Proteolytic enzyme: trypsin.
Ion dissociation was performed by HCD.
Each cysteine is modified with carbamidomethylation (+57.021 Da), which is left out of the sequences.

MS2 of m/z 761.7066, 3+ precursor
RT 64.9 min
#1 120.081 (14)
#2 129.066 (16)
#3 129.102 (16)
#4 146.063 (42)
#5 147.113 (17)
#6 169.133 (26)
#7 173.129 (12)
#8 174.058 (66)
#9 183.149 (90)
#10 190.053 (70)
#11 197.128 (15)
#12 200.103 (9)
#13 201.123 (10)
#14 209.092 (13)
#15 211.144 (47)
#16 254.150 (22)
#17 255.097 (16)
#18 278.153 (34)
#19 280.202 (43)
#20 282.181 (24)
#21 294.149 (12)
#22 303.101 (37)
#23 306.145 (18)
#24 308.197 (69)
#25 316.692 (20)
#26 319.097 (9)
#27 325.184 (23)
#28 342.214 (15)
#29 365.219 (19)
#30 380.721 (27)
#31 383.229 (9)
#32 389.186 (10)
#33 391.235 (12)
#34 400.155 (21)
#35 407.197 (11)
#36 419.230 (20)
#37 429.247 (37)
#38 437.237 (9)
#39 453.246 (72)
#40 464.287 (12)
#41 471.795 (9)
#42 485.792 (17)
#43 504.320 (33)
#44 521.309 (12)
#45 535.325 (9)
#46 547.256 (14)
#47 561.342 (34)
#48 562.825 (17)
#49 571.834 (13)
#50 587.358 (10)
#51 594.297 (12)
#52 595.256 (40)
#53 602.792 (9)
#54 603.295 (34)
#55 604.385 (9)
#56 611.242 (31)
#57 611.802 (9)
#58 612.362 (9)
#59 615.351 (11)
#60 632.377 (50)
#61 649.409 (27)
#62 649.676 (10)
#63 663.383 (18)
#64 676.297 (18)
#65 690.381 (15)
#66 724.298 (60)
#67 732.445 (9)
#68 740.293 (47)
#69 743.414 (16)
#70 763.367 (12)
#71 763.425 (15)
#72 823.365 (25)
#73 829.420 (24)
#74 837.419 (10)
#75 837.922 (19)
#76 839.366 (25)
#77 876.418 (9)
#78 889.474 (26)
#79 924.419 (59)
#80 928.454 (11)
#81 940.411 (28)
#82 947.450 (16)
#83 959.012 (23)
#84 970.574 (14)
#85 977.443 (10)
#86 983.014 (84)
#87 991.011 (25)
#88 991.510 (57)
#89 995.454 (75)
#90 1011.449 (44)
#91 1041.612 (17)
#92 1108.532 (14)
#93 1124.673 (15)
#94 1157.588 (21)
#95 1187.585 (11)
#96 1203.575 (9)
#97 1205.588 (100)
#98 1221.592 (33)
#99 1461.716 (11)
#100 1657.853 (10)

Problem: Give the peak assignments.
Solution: 147.113 = y1 +K; 278.153 = y2 +M; 407.197 = y3 +E; 595.256 = y5 +GM; 724.298 = y6 +E; 823.365 = y7 +V; 924.419 = y8 +T; 995.454 = y9 +A; 1108.532 = y10 +L; 1205.588 = y11 +P; 603.295 = y11++; 1461.716 = y14 +GAQ; 1657.853 = y16 +PV; 829.420 = y16++; 983.014 = y19++ +PPL; 190.053 = b1 +[+42.0106]-M[+15.9949]; 319.097 = b2 +E; 129.102 = y1-H2O; 389.186 = y3-H2O; 977.443 = y9-H2O; 1187.585 = y11-H2O; 594.297 = y11-H2O++; 255.097 = b2-CH4SO; 254.150 = internal PVG; 282.181 = internal PLA; 308.197 = internal PPL; 383.229 = internal PLAT; 437.237 = internal EPPL; 453.246 = internal PVGAQ; 464.287 = internal PLPVG; 504.320 = internal PPLPV; 535.325 = internal PLPVGA; 561.342 = internal PPLPVG

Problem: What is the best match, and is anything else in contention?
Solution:
- [+42.0106]-M[+15.9949]EPPLPVGAQPLATVEGMEMK: 95%

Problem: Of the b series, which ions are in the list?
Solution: b1 and b2.